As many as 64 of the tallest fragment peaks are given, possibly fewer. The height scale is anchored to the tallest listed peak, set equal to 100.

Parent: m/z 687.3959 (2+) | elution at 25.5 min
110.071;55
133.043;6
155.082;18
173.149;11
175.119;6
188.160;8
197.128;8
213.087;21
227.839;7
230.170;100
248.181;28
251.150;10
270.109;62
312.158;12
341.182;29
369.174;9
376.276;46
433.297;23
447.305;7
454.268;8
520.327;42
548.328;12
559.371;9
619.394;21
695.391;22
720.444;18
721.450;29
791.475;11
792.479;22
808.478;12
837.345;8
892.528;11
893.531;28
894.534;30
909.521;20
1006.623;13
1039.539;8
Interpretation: GPDVLTATVSGK(tmt)
Certainty: high, 99%
PTMs: a TMT 6/10/11-plex tag on K12
Theoretical neutral mass: 1372.7765 Da
Intensity explained: 49%
Protein's organism: Homo sapiens
Interpreted peaks: 376.276 -> y1, 433.297 -> y2, 520.327 -> y3, 619.394 -> y4, 720.444 -> y5, 791.475 -> y6, 892.528 -> y7, 155.082 -> b2, 270.109 -> b3, 369.174 -> b4, 341.182 -> a4, 230.170 -> intact tag

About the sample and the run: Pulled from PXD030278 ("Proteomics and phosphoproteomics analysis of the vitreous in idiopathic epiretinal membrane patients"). Organism of origin: Homo sapiens. The study characterizes the vitreous proteome and phosphoproteome of patients with idiopathic epiretinal membrane, compared with patients with idiopathic macular hole as controls, to find fibrosis-related biomarkers and therapeutic targets. Samples were TMT-labelled and pooled, with parallel reaction monitoring used for verification. Sample details: material: vitreous humor. Protein digestion was performed with trypsin. Instrument: Orbitrap Exploris 480; fragmentation: HCD.